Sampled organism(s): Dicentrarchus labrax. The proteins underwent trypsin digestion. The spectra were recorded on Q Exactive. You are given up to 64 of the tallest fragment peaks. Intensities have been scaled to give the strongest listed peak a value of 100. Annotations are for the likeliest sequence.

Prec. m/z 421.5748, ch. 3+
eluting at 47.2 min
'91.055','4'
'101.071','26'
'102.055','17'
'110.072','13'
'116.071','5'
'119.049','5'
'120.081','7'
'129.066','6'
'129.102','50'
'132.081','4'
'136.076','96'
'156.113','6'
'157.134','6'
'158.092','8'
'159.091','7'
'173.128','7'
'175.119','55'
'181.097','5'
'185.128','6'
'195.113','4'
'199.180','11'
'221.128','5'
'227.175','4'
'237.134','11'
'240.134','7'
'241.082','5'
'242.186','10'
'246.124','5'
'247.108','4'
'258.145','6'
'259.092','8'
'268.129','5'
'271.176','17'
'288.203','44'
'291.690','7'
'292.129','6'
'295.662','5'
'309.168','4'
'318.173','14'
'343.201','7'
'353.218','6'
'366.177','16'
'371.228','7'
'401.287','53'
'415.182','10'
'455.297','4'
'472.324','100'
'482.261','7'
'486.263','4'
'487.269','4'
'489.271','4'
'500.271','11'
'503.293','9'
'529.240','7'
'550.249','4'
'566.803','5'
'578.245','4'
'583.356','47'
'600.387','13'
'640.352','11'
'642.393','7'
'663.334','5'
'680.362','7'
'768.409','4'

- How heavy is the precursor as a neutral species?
  1261.703 Da = 3 × (m/z − 1.00728).

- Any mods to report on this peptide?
  No.

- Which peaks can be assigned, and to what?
  175.119 is y1 +R, 288.203 is y2 +I, 401.287 is y3 +L, 472.324 is y4 +A, 600.387 is y5 +Q, 242.186 is b2 +LK, 371.228 is b3 +E, 500.271 is b4 +E, 663.334 is b5 +Y, 158.092 is y1-17, 271.176 is y2-17, 455.297 is y4-17, 583.356 is y5-17, 566.803 is y9-17^2+, 353.218 is b3-18, 482.261 is b4-18, 157.134 is int AL-28, 185.128 is int AL, 199.180 is int LI-28, 227.175 is int LI, 240.134 is int KE-18, 241.082 is int EE-18, 258.145 is int KE, 259.092 is int EE, 292.129 is int YQ, 550.249 is int KEEY, 101.071 is Imm-Q, 102.055 is Imm-E, 136.076 is Imm-Y

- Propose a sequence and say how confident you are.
  LKEEYQALIR
Est. probability: 98%
Alternative assignments: none close